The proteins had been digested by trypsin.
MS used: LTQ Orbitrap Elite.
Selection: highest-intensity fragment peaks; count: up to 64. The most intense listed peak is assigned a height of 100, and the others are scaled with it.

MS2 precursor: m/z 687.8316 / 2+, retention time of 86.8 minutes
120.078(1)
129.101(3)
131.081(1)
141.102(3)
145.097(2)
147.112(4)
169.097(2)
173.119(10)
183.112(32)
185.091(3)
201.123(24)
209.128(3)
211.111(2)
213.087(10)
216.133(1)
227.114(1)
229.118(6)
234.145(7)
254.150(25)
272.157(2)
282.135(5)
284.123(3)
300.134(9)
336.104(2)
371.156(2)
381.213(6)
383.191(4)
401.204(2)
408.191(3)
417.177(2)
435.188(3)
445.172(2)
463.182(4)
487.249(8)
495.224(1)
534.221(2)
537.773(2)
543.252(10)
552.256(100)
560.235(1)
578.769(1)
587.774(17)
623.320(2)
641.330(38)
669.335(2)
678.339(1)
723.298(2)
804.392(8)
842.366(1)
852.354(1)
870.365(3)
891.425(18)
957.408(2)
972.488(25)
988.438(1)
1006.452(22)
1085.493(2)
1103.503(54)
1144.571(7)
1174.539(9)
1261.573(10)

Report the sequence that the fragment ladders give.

The precursor ion at m/z 687.8316 carries charge 2+, so its neutral mass is 1373.649 Da.

From a start of water plus a proton (19.018), the y ions read from the C-terminal end:
y1 147.112: +128.094 = K
y2 234.145: +87.033 = S
y3 381.213: +147.068 = F
y5 641.330: +260.117 = possibly L/I + M(+15.99), or P + Y
y6 804.392: +163.062 = Y
y7 891.425: +87.033 = S
y8 1006.452: +115.027 = D
y9 1103.503: +97.051 = P
y10 1174.539: +71.036 = A
y11 1261.573: +87.034 = S
From the last y ion up to MH+: 113.08 = L/I

b-ion series, N-terminus onward, starting at 1.007 (a proton):
b2 201.123: +200.116 = possibly L/I + S, or T + V
b3 272.157: +71.034 = A

Together the steps give LSAPDSY(260.117 Da)FSK, with each open stretch written as its mass. Read L as L or I.

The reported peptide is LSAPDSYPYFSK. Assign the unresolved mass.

260.117: PY, 260.116 by calculation
Peptide mass: 1373.650 Da (calculated).

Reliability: very strong
Peak assignments: [(129.101, "y_1-H2O"), (141.102, "internal AP-CO"), (147.112, "y_1"), (169.097, "internal AP"), (183.112, "b_2-H2O"), (185.091, "internal PD-CO"), (201.123, "b_2"), (213.087, "internal PD"), (216.133, "y_2-H2O"), (234.145, "y_2"), (254.150, "b_3-H2O"), (272.157, "b_3"), (284.123, "internal APD"), (371.156, "internal SAPD"), (381.213, "y_3"), (408.191, "internal PYF"), (463.182, "internal PDSY"), (495.224, "internal PYFS"), (543.252, "y_9-H2O²⁺"), (552.256, "y_9²⁺"), (560.235, "internal PDSYP"), (578.769, "y_10-H2O²⁺"), (587.774, "y_10²⁺"), (623.320, "y_5-H2O"), (641.330, "y_5"), (723.298, "internal PDSYPY"), (804.392, "y_6"), (891.425, "y_7"), (988.438, "y_8-H2O"), (1006.452, "y_8"), (1085.493, "y_9-H2O"), (1103.503, "y_9"), (1174.539, "y_10"), (1261.573, "y_11")]